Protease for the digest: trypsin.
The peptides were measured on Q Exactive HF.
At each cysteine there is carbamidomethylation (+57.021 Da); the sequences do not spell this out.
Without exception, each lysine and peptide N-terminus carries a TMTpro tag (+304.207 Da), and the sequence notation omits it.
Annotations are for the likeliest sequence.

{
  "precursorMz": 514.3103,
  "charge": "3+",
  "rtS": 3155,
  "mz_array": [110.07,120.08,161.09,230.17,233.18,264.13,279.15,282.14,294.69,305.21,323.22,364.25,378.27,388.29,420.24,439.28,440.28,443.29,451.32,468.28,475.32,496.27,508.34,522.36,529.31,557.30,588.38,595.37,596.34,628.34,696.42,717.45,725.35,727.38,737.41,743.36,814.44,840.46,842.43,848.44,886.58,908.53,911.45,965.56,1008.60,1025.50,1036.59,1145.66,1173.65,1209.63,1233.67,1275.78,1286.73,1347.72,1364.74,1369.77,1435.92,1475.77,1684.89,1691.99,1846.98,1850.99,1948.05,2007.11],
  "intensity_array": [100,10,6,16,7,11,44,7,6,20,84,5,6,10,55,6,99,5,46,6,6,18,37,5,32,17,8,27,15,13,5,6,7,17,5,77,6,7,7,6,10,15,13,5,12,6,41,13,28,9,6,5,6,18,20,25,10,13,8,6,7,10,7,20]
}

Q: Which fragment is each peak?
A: 451.32 y1 +K; 588.38 y2 +H; 294.69 y2^2; 468.28 b1 +Y; 596.34 b2 +Q; 727.38 b3 +M; 840.46 b4 +I; 440.28 a1; 110.07 imm(H); 305.21 tag ion

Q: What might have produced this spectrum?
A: YQMIIHK
P(correct): 99%
Other contenders: none

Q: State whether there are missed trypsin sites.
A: Zero.

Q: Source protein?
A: Arginyl-tRNA--protein transferase 1 (Ate1, A0A8I6AL43), residues 300 to 306.

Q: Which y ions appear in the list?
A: y1 and y2.